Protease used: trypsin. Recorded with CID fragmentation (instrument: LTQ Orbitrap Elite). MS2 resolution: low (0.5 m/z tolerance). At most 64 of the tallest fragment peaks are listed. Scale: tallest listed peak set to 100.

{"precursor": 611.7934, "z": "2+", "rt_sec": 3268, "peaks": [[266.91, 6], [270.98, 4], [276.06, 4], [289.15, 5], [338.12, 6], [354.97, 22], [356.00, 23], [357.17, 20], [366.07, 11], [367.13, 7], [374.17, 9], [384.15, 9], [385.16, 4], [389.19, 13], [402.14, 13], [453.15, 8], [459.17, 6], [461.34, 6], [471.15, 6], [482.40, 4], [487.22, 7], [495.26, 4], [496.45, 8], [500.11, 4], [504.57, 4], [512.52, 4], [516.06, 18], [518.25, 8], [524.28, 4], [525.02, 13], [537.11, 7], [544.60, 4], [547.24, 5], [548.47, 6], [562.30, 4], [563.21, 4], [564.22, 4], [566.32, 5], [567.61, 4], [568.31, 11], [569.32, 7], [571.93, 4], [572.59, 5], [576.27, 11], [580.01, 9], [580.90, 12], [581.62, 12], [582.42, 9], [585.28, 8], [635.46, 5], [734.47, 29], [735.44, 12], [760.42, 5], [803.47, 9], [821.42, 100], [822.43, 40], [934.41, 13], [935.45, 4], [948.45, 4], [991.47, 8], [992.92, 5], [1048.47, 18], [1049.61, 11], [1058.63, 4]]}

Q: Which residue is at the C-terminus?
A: Lysine, symbol K.

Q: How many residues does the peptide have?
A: 12 residues in total.

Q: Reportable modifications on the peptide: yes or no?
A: No.

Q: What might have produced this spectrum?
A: SSGGLSESEIEK
Confidence: 99%

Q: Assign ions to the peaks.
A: 270.98 b4-H2O; 276.06 y2; 289.15 b4; 374.17 a5; 384.15 b5-H2O; 389.19 y3; 402.14 b5; 471.15 b6-H2O; 496.45 y9^2+; 518.25 y4; 568.31 y11^2+; 821.42 y7; 822.43 y7 iso1; 934.41 y8; 935.45 y8 iso1; 991.47 y9; 1048.47 y10; 1049.61 y10 iso1

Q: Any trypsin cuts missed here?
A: Missed cleavages: none.

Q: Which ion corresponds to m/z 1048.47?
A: The m/z 1048.47 peak is y10, meaning the last 10 residues (GGLSESEIEK), charge 1+.

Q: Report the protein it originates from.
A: Heat shock 70 kDa protein, mitochondrial (LOC123070845, A0A9R1JV72, Triticum aestivum), residues 548 to 559; number of other genes with the same peptide: 4.